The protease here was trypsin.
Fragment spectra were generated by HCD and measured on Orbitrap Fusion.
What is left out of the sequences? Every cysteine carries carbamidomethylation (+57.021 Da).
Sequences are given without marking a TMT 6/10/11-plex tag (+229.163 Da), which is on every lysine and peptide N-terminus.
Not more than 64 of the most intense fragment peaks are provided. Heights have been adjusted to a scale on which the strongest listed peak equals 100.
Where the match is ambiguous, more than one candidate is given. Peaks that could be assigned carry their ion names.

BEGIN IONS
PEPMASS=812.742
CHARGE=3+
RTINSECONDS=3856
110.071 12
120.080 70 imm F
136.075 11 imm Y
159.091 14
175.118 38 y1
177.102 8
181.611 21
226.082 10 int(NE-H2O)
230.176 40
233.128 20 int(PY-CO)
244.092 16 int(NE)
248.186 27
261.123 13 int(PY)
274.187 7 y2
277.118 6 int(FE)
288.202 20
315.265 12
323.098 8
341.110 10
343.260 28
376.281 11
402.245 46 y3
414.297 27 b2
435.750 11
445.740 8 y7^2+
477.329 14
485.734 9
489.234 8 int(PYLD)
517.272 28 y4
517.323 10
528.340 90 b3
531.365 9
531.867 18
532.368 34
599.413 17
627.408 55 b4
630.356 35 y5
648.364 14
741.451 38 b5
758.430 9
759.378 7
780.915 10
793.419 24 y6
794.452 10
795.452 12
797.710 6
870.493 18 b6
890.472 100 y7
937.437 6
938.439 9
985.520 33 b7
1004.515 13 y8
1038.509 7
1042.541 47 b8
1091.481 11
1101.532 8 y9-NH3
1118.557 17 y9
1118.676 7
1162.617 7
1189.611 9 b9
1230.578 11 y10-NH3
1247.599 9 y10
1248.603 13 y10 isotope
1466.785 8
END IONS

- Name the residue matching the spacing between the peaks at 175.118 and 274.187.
  The interval measures 99.069 and matches valine (V), residue mass 99.068.

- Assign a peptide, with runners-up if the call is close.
  IANVNEDGFENNPYLDQVR
Estimated confidence: 99%
Next best: -